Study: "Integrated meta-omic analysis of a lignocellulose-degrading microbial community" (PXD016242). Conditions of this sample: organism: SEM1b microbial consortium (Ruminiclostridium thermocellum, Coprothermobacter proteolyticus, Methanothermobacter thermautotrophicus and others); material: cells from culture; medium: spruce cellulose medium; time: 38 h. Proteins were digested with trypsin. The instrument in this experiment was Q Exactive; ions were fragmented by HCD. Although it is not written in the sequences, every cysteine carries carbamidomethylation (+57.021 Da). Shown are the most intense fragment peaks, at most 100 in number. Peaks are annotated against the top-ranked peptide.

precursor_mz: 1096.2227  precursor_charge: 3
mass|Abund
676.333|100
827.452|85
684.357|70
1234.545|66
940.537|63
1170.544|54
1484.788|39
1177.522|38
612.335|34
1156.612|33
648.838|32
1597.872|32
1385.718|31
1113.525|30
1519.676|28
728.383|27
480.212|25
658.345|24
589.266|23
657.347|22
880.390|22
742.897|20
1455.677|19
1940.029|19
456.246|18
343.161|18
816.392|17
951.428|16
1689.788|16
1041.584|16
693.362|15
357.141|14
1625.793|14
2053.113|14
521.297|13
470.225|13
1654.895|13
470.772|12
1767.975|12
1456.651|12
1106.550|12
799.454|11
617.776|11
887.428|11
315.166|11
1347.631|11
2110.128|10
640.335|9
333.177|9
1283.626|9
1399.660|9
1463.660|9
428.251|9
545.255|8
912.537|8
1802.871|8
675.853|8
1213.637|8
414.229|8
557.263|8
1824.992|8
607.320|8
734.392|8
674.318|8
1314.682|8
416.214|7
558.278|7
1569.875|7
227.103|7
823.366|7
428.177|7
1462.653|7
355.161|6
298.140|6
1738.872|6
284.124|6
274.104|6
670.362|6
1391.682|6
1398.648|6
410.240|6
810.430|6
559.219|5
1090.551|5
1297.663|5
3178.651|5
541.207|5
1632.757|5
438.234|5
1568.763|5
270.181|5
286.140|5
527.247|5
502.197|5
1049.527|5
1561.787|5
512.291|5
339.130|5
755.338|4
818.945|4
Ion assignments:
| m/z | ion |
|---|---|
| 227.103 | PE internal |
| 270.181 | VAV internal |
| 274.104 | TDG internal |
| 284.124 | GPE internal |
| 286.140 | LGD internal |
| 298.140 | PEA internal |
| 315.166 | y3-H2O |
| 333.177 | y3 |
| 343.161 | GLGD internal |
| 355.161 | GPEA internal |
| 414.229 | b7++ |
| 416.214 | y4-CH4SO |
| 470.772 | b8++ |
| 480.212 | y4 |
| 502.197 | PEAGM[Oxidation] internal |
| 512.291 | b9-H2O++ |
| 521.297 | b9++ |
| 557.263 | y11-CH4SO++ |
| 558.278 | b4 |
| 589.266 | y11++ |
| 607.320 | b11++ |
| 612.335 | y6-CH4SO |
| 617.776 | y12++ |
| 648.838 | b12-H2O++ |
| 657.347 | b5 |
| 674.318 | y13++ |
| 676.333 | y6 |
| 684.357 | b13-H2O++ |
| 693.362 | b13++ |
| 728.383 | b6 |
| 742.897 | b14++ |
| 799.454 | a7 |
| 810.430 | b7-NH3 |
| 816.392 | y8-CH4SO |
| 818.945 | b16-H2O++ |
| 823.366 | y7 |
| 827.452 | b7 |
| 880.390 | y8 |
| 887.428 | y9-CH4SO |
| 912.537 | a8 |
| 940.537 | b8 |
| 951.428 | y9 |
| 1041.584 | b9 |
| 1090.551 | prec-NH3+++ |
| 1113.525 | y11-CH4SO |
| 1156.612 | b10 |
| 1170.544 | y12-CH4SO |
| 1177.522 | y11 |
| 1213.637 | b11 |
| 1234.545 | y12 |
| 1283.626 | y13-CH4SO |
| 1297.663 | b12-NH3 |
| 1314.682 | b12 |
| 1347.631 | y13 |
| 1385.718 | b13 |
| 1455.677 | y15-CH4SO |
| 1462.653 | y14 |
| 1463.660 | y14 iso1 |
| 1484.788 | b14 |
| 1519.676 | y15 |
| 1568.763 | y16-CH4SO |
| 1569.875 | a15 |
| 1597.872 | b15 |
| 1625.793 | y17-CH4SO |
| 1632.757 | y16 |
| 1654.895 | b16 |
| 1689.788 | y17 |
| 1738.872 | y18-CH4SO |
| 1767.975 | b17 |
| 1802.871 | y18 |
| 1824.992 | b18 |
| 1940.029 | b19 |
| 2053.113 | b20 |
| 2110.128 | b21 |
Likeliest peptide: RWNTVAVITDGTAVLGLGDIGPEAGM[Oxidation]PVM[Oxidation]EGK
Confidence: 0.99
Elemental formula: C142H232N38O47S2 | Error: +2.7 ppm | Intensity explained: 86% | Bonds covered: 24 of 31 | Protein match: NAD-dependent malic enzyme (Cst_c27250, L7VN81) | Precursor neutral mass: 3285.646 Da